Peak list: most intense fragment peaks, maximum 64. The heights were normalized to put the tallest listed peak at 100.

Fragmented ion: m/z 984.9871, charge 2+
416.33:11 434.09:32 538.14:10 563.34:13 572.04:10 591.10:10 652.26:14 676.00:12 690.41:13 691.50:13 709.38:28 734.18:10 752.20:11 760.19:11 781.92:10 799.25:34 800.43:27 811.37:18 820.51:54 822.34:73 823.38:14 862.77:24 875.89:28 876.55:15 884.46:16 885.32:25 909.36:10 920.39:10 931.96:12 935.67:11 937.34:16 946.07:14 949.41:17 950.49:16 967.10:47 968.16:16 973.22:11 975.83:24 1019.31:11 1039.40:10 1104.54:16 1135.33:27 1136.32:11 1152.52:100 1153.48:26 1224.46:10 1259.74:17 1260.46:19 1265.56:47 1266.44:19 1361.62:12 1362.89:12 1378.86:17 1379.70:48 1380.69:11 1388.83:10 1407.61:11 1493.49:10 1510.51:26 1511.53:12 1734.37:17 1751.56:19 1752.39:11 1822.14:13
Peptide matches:
#1 SLEEMNINTDIFKSEAK, high
PTMs: none
Theoretical neutral mass: 1967.9510 Da
Cleavages seen: 10 of 16
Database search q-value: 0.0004
Source protein: Isoform 4 of Inhibitor of nuclear factor kappa-B kinase-interacting protein (IKBIP, Q70UQ0-4)
Location: 162-178
Peak assignments:
416.33 11 n/a
434.09 32 y4
538.14 10 n/a
563.34 13 n/a
572.04 10 b5-H2O
591.10 10 n/a
652.26 14 n/a
676.00 12 n/a
690.41 13 y12^2
691.50 13 n/a
709.38 28 y6
734.18 10 n/a
752.20 11 n/a
760.19 11 n/a
781.92 10 n/a
799.25 34 b7-H2O
800.43 27 n/a
811.37 18 n/a
820.51 54 y14^2
822.34 73 y7
823.38 14 y7+i
862.77 24 n/a
875.89 28 n/a
876.55 15 n/a
884.46 16 n/a
885.32 25 n/a
909.36 10 n/a
920.39 10 y8-NH3
931.96 12 n/a
935.67 11 n/a
937.34 16 y8
946.07 14 n/a
949.41 17 n/a
950.49 16 n/a
967.10 47 n/a
968.16 16 n/a
973.22 11 n/a
975.83 24 precursor-H2O^2
1019.31 11 n/a
1039.40 10 n/a
1104.54 16 n/a
1135.33 27 n/a
1136.32 11 n/a
1152.52 100 y10
1153.48 26 y10+i
1224.46 10 n/a
1259.74 17 n/a
1260.46 19 b11
1265.56 47 y11
1266.44 19 y11+i
1361.62 12 y12-H2O
1362.89 12 n/a
1378.86 17 n/a
1379.70 48 y12
1380.69 11 y12+i
1388.83 10 n/a
1407.61 11 b12
1493.49 10 n/a
1510.51 26 y13
1511.53 12 y13+i
1734.37 17 n/a
1751.56 19 n/a
1752.39 11 n/a
1822.14 13 n/a

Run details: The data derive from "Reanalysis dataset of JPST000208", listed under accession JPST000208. This sample is of Homo sapiens origin. Experimental condition: material: cultured cells; health: colorectal cancer; mixed cell lines: SW480 (non-metastatic) and SW620 (metastatic). Cleaved with trypsin. The experiment used LTQ Orbitrap Velos as its mass spectrometer. MS2 resolution: low (0.5 m/z tolerance).